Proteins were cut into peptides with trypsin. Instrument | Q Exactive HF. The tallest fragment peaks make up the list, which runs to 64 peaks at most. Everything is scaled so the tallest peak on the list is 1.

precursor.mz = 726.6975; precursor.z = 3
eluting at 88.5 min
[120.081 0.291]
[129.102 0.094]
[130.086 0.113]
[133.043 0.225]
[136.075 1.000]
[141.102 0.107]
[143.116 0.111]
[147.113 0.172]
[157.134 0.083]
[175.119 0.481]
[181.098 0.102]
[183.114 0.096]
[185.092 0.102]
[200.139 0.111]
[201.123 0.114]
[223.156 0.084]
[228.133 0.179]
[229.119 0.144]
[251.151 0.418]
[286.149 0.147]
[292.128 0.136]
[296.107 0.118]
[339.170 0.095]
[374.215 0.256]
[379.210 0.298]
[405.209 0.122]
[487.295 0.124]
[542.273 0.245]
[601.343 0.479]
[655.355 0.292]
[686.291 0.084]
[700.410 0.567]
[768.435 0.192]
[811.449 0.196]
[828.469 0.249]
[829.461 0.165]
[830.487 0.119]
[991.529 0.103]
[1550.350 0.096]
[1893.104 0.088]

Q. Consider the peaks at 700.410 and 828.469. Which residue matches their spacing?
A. Here the gap is 128.059, a match for glutamine (Q) with its residue mass of 128.059.

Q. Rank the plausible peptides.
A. IHQYLLSGDC[+57.0215]YQVNLAQR
ID confidence: near certain, 99%

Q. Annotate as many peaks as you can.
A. 133.04 Imm-C(cam), 136.08 Imm-Y, 175.12 y(1), 183.11 internal LS-18, 200.14 internal QV-28, 201.12 internal LS, 223.16 a(2), 228.13 internal QV, 251.15 b(2), 286.15 y(2)-17, 292.13 internal QY, 374.22 y(3), 379.21 b(3), 487.30 y(4), 542.27 b(4), 601.34 y(5), 655.36 b(5), 700.41 y(6), 768.44 b(6), 811.45 y(7)-17, 828.47 y(7), 991.53 y(8)

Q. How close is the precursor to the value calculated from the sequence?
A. The computed m/z is 726.6969; the error is therefore +0.9 ppm.

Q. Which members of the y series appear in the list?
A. y1, y3, y4, y5, y6, y7 and y8.